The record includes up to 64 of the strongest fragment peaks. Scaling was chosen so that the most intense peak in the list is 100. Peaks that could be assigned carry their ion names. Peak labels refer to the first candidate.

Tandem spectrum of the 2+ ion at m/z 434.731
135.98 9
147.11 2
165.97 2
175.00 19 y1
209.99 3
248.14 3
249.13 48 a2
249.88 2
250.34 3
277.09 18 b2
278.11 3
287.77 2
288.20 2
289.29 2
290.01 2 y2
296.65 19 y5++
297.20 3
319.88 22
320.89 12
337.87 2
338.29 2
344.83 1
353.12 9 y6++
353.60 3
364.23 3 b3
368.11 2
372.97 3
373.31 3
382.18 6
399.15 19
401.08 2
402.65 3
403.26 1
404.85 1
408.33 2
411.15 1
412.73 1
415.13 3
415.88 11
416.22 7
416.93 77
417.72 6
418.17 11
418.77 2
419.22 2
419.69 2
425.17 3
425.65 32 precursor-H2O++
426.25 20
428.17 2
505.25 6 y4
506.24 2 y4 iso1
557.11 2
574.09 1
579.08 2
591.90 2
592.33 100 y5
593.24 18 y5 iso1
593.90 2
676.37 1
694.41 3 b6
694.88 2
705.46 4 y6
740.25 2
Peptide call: YLSSKDR
Confidence in the match: high
Modifications: none
Calculated monoisotopic mass: 867.4450 Da
Intensity explained: 50%
Bonds covered: 5 of 6
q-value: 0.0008
Neutral mass: 867.447 Da

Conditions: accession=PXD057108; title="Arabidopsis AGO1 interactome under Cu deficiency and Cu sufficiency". The origin of the sample is Arabidopsis thaliana. Experimental condition: strain: Col-0; material: seedlings; time: 12 days growth; extract: Strep-Tactin affinity purification of TST-AGO1 complexes. The proteins were cleaved with trypsin. Data were collected with CID fragmentation on Orbitrap Fusion. Low-resolution MS/MS; allow 0.5 m/z on fragment masses.